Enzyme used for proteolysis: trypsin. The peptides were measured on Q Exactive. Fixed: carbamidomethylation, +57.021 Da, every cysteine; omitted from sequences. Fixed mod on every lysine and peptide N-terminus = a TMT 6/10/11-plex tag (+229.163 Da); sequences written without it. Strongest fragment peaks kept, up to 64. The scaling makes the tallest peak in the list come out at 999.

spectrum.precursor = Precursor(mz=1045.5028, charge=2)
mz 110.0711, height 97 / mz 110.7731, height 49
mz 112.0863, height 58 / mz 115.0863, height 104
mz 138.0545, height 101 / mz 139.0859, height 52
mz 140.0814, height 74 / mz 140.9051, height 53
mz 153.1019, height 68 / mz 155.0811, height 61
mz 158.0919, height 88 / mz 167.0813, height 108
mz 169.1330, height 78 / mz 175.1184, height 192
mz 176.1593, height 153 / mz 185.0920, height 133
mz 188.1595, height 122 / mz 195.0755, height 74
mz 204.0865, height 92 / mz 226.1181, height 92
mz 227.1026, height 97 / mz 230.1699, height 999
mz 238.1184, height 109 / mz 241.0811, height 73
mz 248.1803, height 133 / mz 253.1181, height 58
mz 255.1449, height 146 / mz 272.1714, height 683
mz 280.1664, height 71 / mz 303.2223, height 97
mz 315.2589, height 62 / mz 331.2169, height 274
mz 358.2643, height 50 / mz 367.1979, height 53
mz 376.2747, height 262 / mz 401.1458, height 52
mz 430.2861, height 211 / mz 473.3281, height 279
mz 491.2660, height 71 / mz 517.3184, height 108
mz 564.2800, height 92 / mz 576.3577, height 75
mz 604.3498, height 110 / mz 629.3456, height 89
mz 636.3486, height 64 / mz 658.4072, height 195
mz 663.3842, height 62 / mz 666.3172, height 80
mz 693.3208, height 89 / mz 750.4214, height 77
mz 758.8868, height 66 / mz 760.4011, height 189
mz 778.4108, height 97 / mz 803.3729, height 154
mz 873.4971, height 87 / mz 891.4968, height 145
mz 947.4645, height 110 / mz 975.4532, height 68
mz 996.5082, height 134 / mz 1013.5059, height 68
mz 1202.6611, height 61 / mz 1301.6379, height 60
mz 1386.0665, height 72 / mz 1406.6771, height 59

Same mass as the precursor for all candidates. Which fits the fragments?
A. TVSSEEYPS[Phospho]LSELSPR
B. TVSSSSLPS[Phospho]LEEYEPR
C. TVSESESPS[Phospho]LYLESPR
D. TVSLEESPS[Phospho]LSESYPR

Selected: B, TVSSSSLPS[Phospho]LEEYEPR.

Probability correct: 0.99
Fragment annotation:
175.1184 → y1
272.1714 → y2
564.2800 → y4
693.3208 → y5
331.2169 → b1
430.2861 → b2
517.3184 → b3
604.3498 → b4
778.4108 → b6
891.4968 → b7
158.0919 → y1-NH3
255.1449 → y2-NH3
1301.6379 → y11-H3PO4
760.4011 → b6-H2O
303.2223 → a1
576.3577 → a4
750.4214 → a6
996.5082 → precursor-H3PO4++
112.0863 → imm. R-NH3
230.1699 → whole tag